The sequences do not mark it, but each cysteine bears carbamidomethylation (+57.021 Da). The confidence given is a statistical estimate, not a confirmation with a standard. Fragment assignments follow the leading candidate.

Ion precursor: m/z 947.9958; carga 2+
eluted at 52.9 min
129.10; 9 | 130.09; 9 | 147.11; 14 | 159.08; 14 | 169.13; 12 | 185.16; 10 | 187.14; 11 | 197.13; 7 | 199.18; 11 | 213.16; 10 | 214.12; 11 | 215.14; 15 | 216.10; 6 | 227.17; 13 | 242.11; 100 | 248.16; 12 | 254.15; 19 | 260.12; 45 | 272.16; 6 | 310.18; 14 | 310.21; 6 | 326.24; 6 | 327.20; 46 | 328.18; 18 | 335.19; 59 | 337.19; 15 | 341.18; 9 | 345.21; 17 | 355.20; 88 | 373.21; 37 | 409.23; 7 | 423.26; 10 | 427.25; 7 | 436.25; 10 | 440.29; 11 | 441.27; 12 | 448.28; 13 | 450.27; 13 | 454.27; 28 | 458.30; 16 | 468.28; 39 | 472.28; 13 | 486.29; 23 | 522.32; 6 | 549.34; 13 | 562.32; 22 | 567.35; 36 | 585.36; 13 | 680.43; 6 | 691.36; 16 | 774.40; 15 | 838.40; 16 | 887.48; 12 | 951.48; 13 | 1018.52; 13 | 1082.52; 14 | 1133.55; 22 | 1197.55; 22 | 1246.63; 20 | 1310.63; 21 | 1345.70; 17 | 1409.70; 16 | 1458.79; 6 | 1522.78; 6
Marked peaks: 147.11 is y1 +K, 248.16 is y2 +T, 335.19 is y3 +S, 448.28 is y4 +I, 562.32 is y5 +N, 691.36 is y6 +E, 838.40 is y7 +M(+15.99), 951.48 is y8 +L, 1082.52 is y9 +M, 1197.55 is y10 +D, 1310.63 is y11 +I, 1409.70 is y12 +V, 1522.78 is y13 +I, 159.08 is b2 +TG, 260.12 is b3 +T, 373.21 is b4 +I, 486.29 is b5 +I, 585.36 is b6 +V, 129.10 is y1-H2O, 130.09 is y1-NH3, 774.40 is y7-CH4SO, 887.48 is y8-CH4SO, 1018.52 is y9-CH4SO, 1133.55 is y10-CH4SO, 1246.63 is y11-CH4SO, 1345.70 is y12-CH4SO, 1458.79 is y13-CH4SO, 242.11 is b3-H2O, 355.20 is b4-H2O, 468.28 is b5-H2O, 567.35 is b6-H2O, 680.43 is b7-H2O, 345.21 is a4, 458.30 is a5, 185.16 is internal IV-CO, 187.14 is internal TI-CO, 197.13 is internal TI-H2O, 199.18 is internal II-CO, 213.16 is internal IV, 215.14 is internal TI, 227.17 is internal II, 254.15 is internal GTI-H2O, 272.16 is internal GTI, 326.24 is internal IIV, 441.27 is internal IVID
Ranking:
#1 TGTIIVIDMLM(+15.99)ENISTK (near certain, 99%)
Modifications: oxidation on M11 | Chemical formula: C81H143N19O28S2 | Precursor mass error: -1.1 ppm | Share of listed intensity explained: 78% | Protein: Tyrosine-protein phosphatase non-receptor type 6 (PTPN6, P29350) | Location: 460-476 | Taxon: Homo sapiens | Precursor neutral mass: 1893.977 Da

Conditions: Sample species: Homo sapiens. The digestion used trypsin. Fragmented using HCD.